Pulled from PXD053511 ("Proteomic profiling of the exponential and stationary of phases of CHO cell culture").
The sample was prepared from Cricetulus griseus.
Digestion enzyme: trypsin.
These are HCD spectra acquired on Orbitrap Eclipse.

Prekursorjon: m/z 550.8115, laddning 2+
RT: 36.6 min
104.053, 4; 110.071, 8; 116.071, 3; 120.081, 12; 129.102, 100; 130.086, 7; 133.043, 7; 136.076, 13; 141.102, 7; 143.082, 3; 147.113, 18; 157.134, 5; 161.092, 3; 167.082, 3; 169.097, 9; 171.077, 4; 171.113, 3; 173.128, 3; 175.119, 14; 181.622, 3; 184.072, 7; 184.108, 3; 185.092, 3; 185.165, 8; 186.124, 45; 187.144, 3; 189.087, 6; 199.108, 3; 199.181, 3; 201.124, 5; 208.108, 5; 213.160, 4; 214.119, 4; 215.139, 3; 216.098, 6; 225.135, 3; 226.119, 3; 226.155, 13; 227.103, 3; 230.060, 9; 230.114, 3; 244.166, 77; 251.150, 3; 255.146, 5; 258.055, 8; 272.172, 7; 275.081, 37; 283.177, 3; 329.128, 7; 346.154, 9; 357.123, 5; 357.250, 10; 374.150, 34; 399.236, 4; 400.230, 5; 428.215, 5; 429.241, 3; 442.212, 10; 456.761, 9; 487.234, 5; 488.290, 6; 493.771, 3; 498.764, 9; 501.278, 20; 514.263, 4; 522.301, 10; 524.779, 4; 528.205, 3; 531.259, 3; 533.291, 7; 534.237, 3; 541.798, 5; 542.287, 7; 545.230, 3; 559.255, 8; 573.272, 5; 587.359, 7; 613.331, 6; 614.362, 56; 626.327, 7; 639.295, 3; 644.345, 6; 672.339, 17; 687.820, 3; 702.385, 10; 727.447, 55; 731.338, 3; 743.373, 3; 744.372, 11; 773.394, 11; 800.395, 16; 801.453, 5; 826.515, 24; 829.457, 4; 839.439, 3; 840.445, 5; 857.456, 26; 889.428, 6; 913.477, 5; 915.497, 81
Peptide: GKGGVDVMLPK
P(correct): 0.99
PTMs: none | Formula: C48H85N13O14S | Theoretical neutral mass: 1099.6060 Da | Bond coverage: 9 of 10 | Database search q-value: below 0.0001 | Observed mass: 1099.608 Da
Ion assignments: 147.113: y(1), 244.166: y(2), 357.250: y(3), 488.290: y(4), 587.359: y(5), 702.385: y(6), 801.453: y(7), 915.497: y(9), 522.301: y(10)^2, 186.124: b(2), 399.236: b(5), 514.263: b(6), 613.331: b(7), 744.372: b(8), 857.456: b(9), 129.102: y(1)-H2O, 130.086: y(1)-NH3, 226.155: y(2)-H2O, 169.097: b(2)-NH3, 225.135: b(3)-H2O, 226.119: b(3)-NH3, 839.439: b(9)-H2O, 829.457: a(9), 214.119: internal GGV, 104.053: imm. M
Probably mixed in: C[Carbamidomethyl]NVIITQPR (2+), giving 175.119: y(1), 272.172: y(2), 275.081: b(2), 374.150: b(3), 400.230: y(3), 487.234: b(4), 501.278: y(4), 614.362: y(5), 727.447: y(6), 826.515: y(7)